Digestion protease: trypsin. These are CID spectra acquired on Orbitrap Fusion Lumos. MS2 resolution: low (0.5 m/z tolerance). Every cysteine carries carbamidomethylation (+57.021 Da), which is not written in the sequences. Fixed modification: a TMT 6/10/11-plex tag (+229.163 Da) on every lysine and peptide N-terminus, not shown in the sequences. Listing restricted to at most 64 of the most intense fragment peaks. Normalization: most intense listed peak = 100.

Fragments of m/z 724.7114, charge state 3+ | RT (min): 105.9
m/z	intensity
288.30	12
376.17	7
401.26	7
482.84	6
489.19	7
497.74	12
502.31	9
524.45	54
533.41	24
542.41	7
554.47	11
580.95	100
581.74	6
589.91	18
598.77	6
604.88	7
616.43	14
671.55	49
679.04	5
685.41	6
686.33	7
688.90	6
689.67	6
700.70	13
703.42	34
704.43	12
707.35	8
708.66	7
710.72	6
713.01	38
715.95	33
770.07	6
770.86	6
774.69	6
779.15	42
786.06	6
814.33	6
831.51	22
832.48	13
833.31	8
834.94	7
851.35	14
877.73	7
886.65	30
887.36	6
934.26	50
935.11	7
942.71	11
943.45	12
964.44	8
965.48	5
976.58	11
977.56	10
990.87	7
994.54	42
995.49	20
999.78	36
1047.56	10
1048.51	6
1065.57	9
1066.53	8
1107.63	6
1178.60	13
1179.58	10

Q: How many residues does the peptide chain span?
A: A total of 17 residues.

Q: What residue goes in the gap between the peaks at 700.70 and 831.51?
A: Between the peaks lies a gap of 130.81, matching methionine (M), for which the residue mass is 131.04.

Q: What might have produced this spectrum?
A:
1. GNTLYVYGEDMTPTLLR [fairly confident, 95%]

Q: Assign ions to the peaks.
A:
  288.30 y2
  502.31 y4 or b3
  604.88 b9-H2O++
  671.55 b10++
  700.70 y6
  831.51 y7
  832.48 y7 iso1
  886.65 y15++ or b14++
  934.26 b15-H2O++
  943.45 y16++ or b15++
  999.78 b16++

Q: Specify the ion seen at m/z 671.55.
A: The ion b10++ accounts for m/z 671.55: the first 10 residues (GNTLYVYGED), charge 2+.

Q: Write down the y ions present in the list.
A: y2, y6 and y7.

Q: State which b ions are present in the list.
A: b10 and b16.